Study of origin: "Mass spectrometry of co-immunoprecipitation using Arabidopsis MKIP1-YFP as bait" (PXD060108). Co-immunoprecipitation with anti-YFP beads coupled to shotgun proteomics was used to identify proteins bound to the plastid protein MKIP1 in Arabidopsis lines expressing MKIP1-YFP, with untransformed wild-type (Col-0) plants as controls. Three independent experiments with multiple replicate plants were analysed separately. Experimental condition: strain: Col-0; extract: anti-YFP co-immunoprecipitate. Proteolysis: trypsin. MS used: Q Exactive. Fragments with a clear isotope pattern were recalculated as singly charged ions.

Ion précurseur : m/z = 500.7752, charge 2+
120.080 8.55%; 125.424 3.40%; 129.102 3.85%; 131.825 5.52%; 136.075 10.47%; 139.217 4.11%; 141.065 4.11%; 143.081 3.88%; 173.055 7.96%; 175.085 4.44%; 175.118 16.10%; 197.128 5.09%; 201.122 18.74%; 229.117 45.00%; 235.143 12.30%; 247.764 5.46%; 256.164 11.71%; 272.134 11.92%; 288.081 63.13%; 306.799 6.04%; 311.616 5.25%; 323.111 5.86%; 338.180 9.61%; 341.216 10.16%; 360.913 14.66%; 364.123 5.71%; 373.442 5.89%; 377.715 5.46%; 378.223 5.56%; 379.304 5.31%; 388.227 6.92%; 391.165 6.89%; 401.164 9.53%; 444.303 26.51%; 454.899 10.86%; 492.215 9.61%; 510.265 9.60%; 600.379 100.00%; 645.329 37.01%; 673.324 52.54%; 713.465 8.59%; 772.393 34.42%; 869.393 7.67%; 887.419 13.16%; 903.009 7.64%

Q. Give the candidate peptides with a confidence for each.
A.
1. DGDIVLVNR (99%)

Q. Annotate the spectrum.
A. 173.055 (b2) | 175.118 (y1) | 272.134 (y2-NH3) | 288.081 (b3) | 388.227 (y3) | 401.164 (b4) | 600.379 (y5) | 713.465 (y6)

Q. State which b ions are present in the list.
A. b2, b3 and b4.

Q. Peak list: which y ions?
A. y1, y3, y5 and y6.